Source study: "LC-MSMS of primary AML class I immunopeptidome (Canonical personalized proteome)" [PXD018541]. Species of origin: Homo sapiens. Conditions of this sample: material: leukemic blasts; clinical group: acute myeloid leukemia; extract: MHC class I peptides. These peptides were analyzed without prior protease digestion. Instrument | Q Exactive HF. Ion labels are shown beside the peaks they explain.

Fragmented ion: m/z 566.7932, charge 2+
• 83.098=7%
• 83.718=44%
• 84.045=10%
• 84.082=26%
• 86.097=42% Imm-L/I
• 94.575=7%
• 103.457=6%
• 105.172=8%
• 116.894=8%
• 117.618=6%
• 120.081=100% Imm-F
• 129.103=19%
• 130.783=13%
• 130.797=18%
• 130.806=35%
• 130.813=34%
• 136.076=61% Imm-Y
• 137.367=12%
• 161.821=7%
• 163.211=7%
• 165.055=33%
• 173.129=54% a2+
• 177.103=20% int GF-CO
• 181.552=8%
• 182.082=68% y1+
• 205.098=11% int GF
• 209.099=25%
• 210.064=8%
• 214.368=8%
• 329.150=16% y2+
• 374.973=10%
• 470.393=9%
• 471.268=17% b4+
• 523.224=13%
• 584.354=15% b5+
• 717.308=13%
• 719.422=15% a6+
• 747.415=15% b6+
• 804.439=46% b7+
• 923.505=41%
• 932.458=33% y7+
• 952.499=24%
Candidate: SINRIYGFY
Est. probability: 0.99
Formula: C54H77N13O14 | Calculated monoisotopic mass: 1131.5713 Da | Observed mass: 1131.572 Da | Residues the ladder does not order: S1-I2, N3-R4